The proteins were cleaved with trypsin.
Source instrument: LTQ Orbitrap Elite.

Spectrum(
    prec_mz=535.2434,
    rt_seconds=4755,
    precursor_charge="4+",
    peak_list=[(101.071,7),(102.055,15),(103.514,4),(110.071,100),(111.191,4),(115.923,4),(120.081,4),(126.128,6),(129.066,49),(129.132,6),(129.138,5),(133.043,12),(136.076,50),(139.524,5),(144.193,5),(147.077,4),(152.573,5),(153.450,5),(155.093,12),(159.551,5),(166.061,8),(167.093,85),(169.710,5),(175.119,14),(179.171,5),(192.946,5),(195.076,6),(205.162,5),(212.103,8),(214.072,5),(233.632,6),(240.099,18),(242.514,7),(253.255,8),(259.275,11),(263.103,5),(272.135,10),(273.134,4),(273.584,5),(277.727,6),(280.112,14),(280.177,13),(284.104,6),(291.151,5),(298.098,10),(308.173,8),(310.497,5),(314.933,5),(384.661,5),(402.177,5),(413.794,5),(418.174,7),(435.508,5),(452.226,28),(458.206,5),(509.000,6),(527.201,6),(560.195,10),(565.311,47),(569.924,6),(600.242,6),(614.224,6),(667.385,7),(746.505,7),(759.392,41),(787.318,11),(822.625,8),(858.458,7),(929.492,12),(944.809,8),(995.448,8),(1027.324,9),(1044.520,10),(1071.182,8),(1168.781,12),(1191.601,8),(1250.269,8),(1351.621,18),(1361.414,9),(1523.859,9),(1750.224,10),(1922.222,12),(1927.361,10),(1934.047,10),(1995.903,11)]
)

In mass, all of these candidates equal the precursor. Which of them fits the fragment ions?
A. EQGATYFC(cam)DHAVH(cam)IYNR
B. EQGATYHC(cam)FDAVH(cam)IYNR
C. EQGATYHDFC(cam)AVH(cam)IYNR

(B)

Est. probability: 0.90
Peak annotations: 101.07 imm(Q), 102.06 a(1), 110.07 imm(H), 120.08 imm(F), 129.07 GA internal, 133.04 imm(C(cam)), 136.08 imm(Y), 175.12 y(1), 240.10 b(2)-18, 263.10 FD internal, 272.14 y(2)-17, 280.18 H(cam)I-28 internal, 298.10 b(3)-17, 308.17 H(cam)I internal, 402.18 TYH internal, 452.23 y(3), 560.20 HC(cam)FD internal, 565.31 y(4), 759.39 y(5), 787.32 b(13)^2+, 858.46 y(6), 929.49 y(7), 1044.52 y(8), 1191.60 y(9), 1351.62 y(10)